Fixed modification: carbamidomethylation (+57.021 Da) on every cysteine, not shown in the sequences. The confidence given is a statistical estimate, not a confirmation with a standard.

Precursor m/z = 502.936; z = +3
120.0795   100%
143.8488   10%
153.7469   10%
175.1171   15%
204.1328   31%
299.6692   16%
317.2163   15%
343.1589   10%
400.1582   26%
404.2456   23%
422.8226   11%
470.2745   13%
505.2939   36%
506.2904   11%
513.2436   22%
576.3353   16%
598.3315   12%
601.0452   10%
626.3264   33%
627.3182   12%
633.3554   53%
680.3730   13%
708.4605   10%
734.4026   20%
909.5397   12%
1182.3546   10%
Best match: FDHLLFTGATSIGK
Chance of being right: 99%
Alternative assignments: nothing close
Modified residues: none | Calculated monoisotopic mass: 1505.7878 Da | Backbone bonds with an ion: 11 of 13 | Measured neutral mass: 1505.786 Da | Order not fixed by the main ion series: D2-H3, G13-K14
Peaks accounted for:
204.1328 y2
317.2163 y3
404.2456 y4
505.2939 y5
576.3353 y6
633.3554 y7
734.4026 y8
680.3730 y13 2+
400.1582 b3
513.2436 b4
626.3264 b5
598.3315 a5
120.0795 Imm-F

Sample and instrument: Cleaved with trypsin. The peptide ions were fragmented by HCD; the mass spectrometer was Orbitrap Exploris 480.